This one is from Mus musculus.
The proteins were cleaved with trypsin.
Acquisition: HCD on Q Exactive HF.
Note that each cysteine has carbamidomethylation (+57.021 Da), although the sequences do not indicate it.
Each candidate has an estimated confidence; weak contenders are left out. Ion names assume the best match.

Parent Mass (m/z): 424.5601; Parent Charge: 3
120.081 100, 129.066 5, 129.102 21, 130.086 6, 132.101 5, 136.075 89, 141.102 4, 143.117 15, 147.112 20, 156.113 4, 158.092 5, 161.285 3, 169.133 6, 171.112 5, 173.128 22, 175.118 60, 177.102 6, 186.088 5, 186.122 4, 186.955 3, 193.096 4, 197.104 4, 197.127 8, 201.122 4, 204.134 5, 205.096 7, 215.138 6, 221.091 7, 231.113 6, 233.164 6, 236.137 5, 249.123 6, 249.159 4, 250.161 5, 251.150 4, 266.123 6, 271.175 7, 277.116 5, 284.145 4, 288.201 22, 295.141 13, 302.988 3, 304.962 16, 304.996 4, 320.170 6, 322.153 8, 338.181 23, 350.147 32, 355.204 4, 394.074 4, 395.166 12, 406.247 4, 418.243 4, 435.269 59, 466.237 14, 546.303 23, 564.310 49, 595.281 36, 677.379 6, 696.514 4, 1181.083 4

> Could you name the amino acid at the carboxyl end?
R, arginine.

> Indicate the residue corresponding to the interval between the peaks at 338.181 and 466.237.
Observed difference: 128.056. Matching residue: glutamine (Q). Residue mass: 128.059.

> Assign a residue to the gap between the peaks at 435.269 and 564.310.
The residue matching the gap of 129.041 is glutamate (E), residue mass 129.043.

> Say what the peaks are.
{"y1": 175.118, "y2": 288.201, "y3": 435.269, "y4": 564.310, "b2": 201.122, "b3": 338.181, "b4": 466.237, "b5": 595.281, "y1-NH3": 158.092, "y2-NH3": 271.175, "y3-NH3": 418.243, "y4-H2O": 546.303, "b3-H2O": 320.170, "a2": 173.128, "int(EF-CO)": 249.123, "int(LH)": 251.150, "int(HQ)": 266.123, "int(EF)": 277.116, "int(HQE)": 395.166, "Imm-F": 120.081}

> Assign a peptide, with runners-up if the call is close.
SLHQELEFLR
How sure: confident